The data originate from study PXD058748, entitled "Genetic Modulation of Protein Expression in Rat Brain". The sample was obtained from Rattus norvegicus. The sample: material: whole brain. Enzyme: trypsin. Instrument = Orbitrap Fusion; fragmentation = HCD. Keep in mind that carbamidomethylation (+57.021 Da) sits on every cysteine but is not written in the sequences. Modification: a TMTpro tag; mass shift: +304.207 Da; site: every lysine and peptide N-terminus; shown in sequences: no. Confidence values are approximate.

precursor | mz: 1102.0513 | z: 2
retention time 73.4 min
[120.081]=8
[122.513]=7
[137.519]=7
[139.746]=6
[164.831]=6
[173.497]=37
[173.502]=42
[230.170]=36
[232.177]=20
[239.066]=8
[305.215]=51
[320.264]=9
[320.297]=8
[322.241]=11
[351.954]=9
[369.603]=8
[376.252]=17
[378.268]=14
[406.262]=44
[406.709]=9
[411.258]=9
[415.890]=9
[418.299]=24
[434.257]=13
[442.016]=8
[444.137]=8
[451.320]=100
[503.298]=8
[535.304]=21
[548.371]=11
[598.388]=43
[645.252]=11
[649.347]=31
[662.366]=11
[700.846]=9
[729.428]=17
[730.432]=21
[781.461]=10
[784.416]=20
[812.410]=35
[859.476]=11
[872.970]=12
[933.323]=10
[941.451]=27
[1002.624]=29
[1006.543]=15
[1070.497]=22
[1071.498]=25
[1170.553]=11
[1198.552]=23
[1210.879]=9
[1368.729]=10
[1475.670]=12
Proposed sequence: TENYEEQFEMFK
Confidence: 99%
PTMs: only the fixed ones | Calculated monoisotopic mass: 2202.0800 Da | Precursor error: +3.6 ppm | Backbone bonds with an ion: 10 of 11 | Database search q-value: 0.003 | Taxon: Rattus norvegicus
Fragment ions: 120.081 imm. F, 305.215 tag ion, 378.268 a1, 406.262 b1, 451.320 y1, 535.304 b2, 598.388 y2, 649.347 b3, 729.428 y3, 784.416 a4, 812.410 b4, 941.451 b5, 1070.497 b6, 1071.498 b6 iso1, 1170.553 a7, 1198.552 b7